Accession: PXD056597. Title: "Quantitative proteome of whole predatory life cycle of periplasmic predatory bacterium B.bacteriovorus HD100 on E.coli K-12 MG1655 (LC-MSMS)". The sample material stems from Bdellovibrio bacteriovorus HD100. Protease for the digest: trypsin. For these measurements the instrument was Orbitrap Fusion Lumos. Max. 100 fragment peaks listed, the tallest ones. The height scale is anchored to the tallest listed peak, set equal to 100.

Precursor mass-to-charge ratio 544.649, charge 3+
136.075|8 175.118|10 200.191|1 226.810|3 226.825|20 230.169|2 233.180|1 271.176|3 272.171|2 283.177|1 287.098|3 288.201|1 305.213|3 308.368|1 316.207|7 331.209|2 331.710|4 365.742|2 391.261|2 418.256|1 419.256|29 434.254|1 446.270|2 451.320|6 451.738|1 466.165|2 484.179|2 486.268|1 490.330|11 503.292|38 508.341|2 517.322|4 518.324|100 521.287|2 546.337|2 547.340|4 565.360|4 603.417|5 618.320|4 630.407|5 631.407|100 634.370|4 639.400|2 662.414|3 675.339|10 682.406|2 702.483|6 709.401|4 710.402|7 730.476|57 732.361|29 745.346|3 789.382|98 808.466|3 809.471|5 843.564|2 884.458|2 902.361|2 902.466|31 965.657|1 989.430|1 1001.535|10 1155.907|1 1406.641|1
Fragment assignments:
175.12 y1
288.20 y2
446.27 y4
503.29 y5
618.32 y6
675.34 y7
732.36 y8
789.38 y9
902.47 y10
451.74 y10++
1001.54 y11
419.26 b1
518.32 b2
631.41 b3
730.48 b4
843.56 b5
271.18 y2-NH3
486.27 y5-NH3
884.46 y10-H2O
391.26 a1
490.33 a2
603.42 a3
702.48 a4
287.10 internal-GGGD
305.21 tag ion
Leading candidate: [+304.2071]-NVLVIGGGDGGTIR (secure)
Chemical formula: C64[13C]7H123N19[15N]2O22; Calculated monoisotopic mass: 1630.9327 Da; Explained intensity: 81%; Protein match: S-adenosylmethionine decarboxylase proenzyme (speE, Q6MHD4); Location: 220-233; Species: Bdellovibrio bacteriovorus